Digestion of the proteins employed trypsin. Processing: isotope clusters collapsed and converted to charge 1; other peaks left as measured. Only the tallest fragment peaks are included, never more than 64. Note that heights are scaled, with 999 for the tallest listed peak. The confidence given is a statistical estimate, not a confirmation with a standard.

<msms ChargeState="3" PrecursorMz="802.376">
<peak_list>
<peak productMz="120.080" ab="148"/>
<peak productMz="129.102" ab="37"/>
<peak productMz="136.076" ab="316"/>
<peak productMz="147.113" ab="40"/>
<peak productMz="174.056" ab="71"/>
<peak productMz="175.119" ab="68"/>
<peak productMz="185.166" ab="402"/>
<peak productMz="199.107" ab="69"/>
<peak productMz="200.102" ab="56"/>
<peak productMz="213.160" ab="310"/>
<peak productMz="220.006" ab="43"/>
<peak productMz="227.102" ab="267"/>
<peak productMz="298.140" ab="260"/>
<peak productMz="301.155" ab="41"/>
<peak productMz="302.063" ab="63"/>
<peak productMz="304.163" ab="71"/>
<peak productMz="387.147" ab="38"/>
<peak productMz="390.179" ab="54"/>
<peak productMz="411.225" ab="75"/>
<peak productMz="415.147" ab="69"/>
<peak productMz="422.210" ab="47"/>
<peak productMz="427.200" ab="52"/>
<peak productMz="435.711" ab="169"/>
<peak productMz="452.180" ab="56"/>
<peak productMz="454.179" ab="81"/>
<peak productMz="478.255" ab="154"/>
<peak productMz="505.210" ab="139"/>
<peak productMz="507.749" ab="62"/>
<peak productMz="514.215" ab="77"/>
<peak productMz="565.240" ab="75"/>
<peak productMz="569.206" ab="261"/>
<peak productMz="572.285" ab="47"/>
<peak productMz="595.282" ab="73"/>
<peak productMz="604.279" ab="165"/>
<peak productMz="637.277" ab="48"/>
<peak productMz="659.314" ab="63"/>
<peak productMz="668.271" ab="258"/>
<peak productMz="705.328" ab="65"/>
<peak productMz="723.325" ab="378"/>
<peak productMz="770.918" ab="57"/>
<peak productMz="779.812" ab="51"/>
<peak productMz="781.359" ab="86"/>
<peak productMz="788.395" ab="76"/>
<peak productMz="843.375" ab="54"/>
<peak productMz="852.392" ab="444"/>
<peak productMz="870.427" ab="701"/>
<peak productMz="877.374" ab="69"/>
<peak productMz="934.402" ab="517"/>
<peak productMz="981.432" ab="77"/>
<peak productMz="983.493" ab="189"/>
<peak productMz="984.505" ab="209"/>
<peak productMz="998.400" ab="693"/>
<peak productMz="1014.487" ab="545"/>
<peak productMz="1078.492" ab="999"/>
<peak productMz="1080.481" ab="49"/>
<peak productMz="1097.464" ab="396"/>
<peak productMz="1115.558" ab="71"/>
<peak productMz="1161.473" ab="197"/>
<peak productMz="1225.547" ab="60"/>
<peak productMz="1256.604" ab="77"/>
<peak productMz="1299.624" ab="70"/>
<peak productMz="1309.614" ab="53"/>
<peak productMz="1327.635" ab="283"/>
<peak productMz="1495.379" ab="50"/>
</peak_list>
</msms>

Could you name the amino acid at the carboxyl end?
That is lysine (K).

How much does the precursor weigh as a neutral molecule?
Take the m/z, subtract 1.00728, multiply what remains by 3, and you get 2404.106 Da.

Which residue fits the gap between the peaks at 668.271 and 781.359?
The observed gap, 113.088, agrees with the residue mass of leucine or isoleucine (L/I), 113.084.

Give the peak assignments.
1078.49 is y9, 870.43 is b8, 1014.49 is y9-CH4SO, 852.39 is y7, 1327.64 is b13, 569.21 is y4, 298.14 is b6++, 668.27 is y5, 984.51 is b9 isotope, 983.49 is b9, 435.71 is b8++, 604.28 is y5-CH4SO, 120.08 is imm(F), 505.21 is y4-CH4SO, 781.36 is y6, 454.18 is y3, 1256.60 is b12, 981.43 is y8, 788.40 is y7-CH4SO, 411.23 is int PEAI, 595.28 is b6, 705.33 is b7-H2O, 390.18 is y3-CH4SO, 1309.61 is b13-H2O, 427.20 is b8-NH3++, 147.11 is y1, 129.10 is y1-H2O

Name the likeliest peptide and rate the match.
  ESAHGLQFIESGAPEAIVDC[Carbamidomethyl]M[Oxidation]K (0.99)

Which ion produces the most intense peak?
Identity of m/z 1078.492: y9 - the last 9 residues (PEAIVDCMK), charge 1+.

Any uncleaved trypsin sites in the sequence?
The peptide contains none.